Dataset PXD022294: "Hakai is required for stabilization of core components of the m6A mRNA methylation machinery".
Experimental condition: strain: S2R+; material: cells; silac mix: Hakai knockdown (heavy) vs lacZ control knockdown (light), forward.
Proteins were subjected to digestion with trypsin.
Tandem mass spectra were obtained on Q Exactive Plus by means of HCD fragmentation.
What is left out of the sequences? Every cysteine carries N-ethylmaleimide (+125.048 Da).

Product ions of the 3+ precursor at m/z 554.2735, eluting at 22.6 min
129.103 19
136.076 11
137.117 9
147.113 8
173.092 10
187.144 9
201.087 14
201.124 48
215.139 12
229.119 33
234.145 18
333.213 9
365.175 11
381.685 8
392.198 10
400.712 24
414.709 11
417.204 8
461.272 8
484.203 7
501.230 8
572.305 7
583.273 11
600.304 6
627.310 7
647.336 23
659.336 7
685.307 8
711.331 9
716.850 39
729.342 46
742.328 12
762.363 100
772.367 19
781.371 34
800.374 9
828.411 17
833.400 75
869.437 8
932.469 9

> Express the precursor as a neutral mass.
Mass (neutral) 1659.799 Da, computed as (m/z − 1.00728) × 3.

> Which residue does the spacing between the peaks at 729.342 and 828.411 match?
The residue matching the gap of 99.069 is valine (V), residue mass 99.068.

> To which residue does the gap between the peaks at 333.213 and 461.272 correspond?
Observed difference: 128.059. Matching residue: glutamine (Q). Residue mass: 128.059.

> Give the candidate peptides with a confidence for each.
VEDKEQVAN(deam)GEQVSK
Probability: 99%

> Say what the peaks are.
147.113 (y1+); 234.145 (y2+); 333.213 (y3+); 461.272 (y4+); 647.336 (y6+); 762.363 (y7+); 381.685 (y7++); 833.400 (y8+); 417.204 (y8++); 932.469 (y9+); 659.336 (y12++); 716.850 (y13++); 781.371 (y14++); 229.119 (b2+); 729.342 (b6+); 365.175 (b6++); 828.411 (b7+); 414.709 (b7++); 129.103 (y1-H2O+); 572.305 (y5-H2O+); 772.367 (y14-H2O++); 583.273 (b5-H2O+); 711.331 (b6-H2O+); 201.124 (a2+); 501.230 (internal-DKEQ)

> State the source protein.
Aspartate--tRNA ligase, cytoplasmic (AspRS, Q9XYM1), residues 2 to 16.

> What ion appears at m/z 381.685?
The ion y7++ gives the peak at m/z 381.685; it corresponds to the last 7 residues (NGEQVSK), charge 2+.